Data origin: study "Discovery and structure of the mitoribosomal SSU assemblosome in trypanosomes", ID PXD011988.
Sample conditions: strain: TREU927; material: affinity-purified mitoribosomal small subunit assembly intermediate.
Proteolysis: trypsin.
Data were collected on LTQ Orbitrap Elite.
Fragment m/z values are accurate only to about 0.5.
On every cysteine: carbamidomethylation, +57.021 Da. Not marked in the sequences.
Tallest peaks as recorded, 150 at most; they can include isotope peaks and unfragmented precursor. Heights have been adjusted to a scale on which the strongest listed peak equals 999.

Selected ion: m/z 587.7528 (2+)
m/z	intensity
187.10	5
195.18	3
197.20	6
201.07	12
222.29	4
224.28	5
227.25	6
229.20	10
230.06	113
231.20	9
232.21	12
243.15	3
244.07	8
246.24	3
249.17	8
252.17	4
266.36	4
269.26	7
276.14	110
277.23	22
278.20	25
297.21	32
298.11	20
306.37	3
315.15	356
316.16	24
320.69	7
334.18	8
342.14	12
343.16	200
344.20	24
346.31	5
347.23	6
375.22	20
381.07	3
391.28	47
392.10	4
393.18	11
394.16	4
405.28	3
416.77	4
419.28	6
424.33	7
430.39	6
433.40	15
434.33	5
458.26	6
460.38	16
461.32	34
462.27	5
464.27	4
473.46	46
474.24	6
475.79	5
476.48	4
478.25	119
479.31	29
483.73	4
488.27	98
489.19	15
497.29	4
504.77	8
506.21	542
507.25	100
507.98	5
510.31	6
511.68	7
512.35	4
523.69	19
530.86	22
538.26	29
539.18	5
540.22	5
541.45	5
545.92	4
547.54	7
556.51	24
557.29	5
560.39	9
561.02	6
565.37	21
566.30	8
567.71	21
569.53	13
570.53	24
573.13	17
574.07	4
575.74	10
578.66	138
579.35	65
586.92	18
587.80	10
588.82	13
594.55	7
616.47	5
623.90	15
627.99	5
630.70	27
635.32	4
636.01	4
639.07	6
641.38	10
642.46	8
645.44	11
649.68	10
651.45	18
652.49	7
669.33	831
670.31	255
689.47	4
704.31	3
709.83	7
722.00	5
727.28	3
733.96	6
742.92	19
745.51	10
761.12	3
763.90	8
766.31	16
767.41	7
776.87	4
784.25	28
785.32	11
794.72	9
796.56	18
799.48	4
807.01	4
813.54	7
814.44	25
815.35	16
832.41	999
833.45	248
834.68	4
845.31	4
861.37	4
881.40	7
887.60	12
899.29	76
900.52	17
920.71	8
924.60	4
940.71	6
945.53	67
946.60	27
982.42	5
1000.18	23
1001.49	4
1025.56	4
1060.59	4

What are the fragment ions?
276.14 (y2), 391.28 (y3), 669.33 (y5), 832.41 (y6), 945.53 (y7), 473.46 (y7²⁺), 530.86 (y8²⁺), 230.06 (b3), 343.16 (b4), 784.25 (b7), 899.29 (b8), 814.44 (y6-H2O), 315.15 (a4), 478.25 (a5), 488.27 (b5-H2O or y4-H2O), 506.21 (y4 or b5), 578.66 (precursor-H2O²⁺), 392.10 (y3 13C), 670.31 (y5 13C), 785.32 (b7 13C), 815.35 (y6-H2O 13C), 833.45 (y6 13C), 946.60 (y7 13C)

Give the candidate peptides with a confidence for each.
1) GGDIYYDDTR | 0.99

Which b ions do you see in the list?
b3, b4, b7 and b8.

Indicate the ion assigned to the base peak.
Assignment for m/z 832.41: y6, i.e. the last 6 residues (YYDDTR), charge 1+.